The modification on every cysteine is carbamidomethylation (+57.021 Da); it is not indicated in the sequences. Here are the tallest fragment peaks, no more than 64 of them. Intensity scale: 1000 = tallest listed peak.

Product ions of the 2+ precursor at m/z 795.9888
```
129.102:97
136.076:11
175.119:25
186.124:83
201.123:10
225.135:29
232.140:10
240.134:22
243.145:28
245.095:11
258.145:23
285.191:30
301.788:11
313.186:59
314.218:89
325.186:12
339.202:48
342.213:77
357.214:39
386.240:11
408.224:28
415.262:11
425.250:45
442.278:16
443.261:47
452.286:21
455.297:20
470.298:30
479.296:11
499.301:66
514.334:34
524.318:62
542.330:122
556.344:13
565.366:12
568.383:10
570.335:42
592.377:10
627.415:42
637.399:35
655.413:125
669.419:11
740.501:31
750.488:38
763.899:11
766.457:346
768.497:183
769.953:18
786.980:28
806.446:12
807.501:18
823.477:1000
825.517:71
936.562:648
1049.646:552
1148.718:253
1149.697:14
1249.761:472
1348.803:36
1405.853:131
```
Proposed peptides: {"GKGVTVLLGPVAGPLGR": 0.99}
Modified residues: none | Chemical formula: C72H127N21O19 | Intensity explained: 92% | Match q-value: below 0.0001 | Taxon: Sordaria macrospora | Stretches of unproven order: G1-K2, P10-V11, P14-L15
Explained peaks: y1 at 175.119; b2 at 186.124; VT internal at 201.123; b3-18 at 225.135; y2 at 232.140; GVT-18 internal at 240.134; b3 at 243.145; GVT internal at 258.145; KGV internal at 285.191; a4 at 314.218; b4-17 at 325.186; AGPL internal at 339.202; b4 at 342.213; GVTV internal at 357.214; KGVT internal at 386.240; b5-18 at 425.250; y4 at 442.278; b5 at 443.261; y5 at 499.301; a6 at 514.334; b6-18 at 524.318; b6 at 542.330; y6 at 570.335; a7 at 627.415; b7-18 at 637.399; b7 at 655.413; a8 at 740.501; b8-18 at 750.488; y8 at 766.457; b8 at 768.497; prec-18^2+ at 786.980; y9-17 at 806.446; b9-18 at 807.501; y9 at 823.477; b9 at 825.517; y10 at 936.562; y11 at 1049.646; y12 at 1148.718; b13 at 1149.697; y13 at 1249.761; y15 at 1405.853

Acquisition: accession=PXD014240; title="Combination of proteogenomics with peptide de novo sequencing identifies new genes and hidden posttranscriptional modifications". This one is from Sordaria macrospora. Recorded for this sample: strain: R19027 (wild type); genotype: wild type; genome: PRJNA391581; material: mycelium; time: 7 days; medium: BMM liquid medium; method: trypsin digestion, pH 8. Peptides were produced with trypsin as the protease.